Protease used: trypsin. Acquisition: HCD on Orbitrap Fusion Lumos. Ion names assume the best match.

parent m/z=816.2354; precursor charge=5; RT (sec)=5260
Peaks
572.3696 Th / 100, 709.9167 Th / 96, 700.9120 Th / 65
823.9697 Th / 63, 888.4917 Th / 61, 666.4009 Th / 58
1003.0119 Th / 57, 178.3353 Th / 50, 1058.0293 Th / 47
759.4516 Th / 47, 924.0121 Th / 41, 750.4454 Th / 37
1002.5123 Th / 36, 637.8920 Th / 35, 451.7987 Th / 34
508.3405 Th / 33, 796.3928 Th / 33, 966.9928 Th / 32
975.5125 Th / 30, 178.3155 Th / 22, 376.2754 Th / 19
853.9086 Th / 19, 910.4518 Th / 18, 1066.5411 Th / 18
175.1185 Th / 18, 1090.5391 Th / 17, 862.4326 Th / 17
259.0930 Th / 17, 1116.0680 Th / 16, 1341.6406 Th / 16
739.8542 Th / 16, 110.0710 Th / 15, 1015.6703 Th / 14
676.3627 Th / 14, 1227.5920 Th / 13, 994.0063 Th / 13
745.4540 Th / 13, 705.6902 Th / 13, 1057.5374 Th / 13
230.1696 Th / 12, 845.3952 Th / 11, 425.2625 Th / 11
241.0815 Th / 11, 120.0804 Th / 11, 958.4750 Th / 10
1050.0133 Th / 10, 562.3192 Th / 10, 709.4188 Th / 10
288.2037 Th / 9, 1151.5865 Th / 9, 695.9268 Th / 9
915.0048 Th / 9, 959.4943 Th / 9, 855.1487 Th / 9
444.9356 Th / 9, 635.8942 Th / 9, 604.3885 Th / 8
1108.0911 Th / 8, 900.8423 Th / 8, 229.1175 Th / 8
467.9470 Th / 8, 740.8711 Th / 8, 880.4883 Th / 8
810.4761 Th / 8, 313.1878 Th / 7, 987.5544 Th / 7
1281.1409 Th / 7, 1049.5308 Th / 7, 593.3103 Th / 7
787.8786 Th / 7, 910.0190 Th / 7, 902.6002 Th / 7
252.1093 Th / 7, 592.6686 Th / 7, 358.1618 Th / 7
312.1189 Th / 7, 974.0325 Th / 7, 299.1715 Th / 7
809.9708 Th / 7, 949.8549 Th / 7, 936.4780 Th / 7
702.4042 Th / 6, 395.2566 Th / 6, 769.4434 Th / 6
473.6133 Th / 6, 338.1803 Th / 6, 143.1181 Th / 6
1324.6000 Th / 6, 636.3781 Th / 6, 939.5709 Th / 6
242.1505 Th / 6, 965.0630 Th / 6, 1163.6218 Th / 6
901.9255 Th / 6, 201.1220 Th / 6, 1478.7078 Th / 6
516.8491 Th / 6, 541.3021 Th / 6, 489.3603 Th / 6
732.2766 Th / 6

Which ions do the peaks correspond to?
[(175.1185, "y_1 +R"), (288.2037, "y_2 +L"), (425.2625, "y_3 +H"), (562.3192, "y_4 +H"), (676.3627, "y_5 +N"), (862.4326, "y_7 +GE"), (975.5125, "y_8 +L"), (1090.5391, "y_9 +D"), (1227.5920, "y_10 +H"), (1341.6406, "y_11 +N"), (1478.7078, "y_12 +H"), (739.8542, "y_12 2+"), (796.3928, "y_13 2+ +L"), (853.9086, "y_14 2+ +D"), (910.4518, "y_15 2+ +I"), (966.9928, "y_16 2+ +L"), (1002.5123, "y_17 2+ +A"), (1066.5411, "y_18 2+ +Q"), (1116.0680, "y_19 2+ +V"), (1151.5865, "y_20 2+ +A"), (395.2566, "b_3 2+ +[+229.1629]-K[+229.1629]MA"), (451.7987, "b_4 2+ +L"), (1015.6703, "b_5 +I"), (508.3405, "b_5 2+"), (572.3696, "b_6 2+ +Q"), (637.8920, "b_7 2+ +M"), (666.4009, "b_8 2+ +G"), (709.9167, "b_9 2+ +S"), (759.4516, "b_10 2+ +V"), (823.9697, "b_11 2+ +E"), (888.4917, "b_12 2+ +E"), (924.0121, "b_13 2+ +A"), (845.3952, "y_7-NH3"), (787.8786, "y_13-NH3 2+"), (994.0063, "y_17-NH3 2+"), (1057.5374, "y_18-H2O 2+"), (1058.0293, "y_18-NH3 2+"), (700.9120, "b_9-H2O 2+"), (750.4454, "b_10-H2O 2+"), (915.0048, "b_13-H2O 2+"), (201.1220, "internal-VE-CO"), (229.1175, "internal-VE"), (241.0815, "internal-EE-H2O"), (242.1505, "internal-IQ"), (252.1093, "internal-HN"), (259.0930, "internal-EE"), (299.1715, "internal-AVQ"), (313.1878, "internal-QAL"), (358.1618, "internal-VEE"), (110.0710, "immonium H"), (230.1696, "whole tag"), (1003.0119, "y_17 2+ 13C")]

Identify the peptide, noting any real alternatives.
[+229.1629]-K[+229.1629]MALIQMGSVEEAVQALIDLHNHDLGENHHLR - 99%

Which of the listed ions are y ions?
y1, y2, y3, y4, y5, y7, y8, y9, y10, y11, y12, y13, y14, y15, y16, y17, y18, y19 and y20.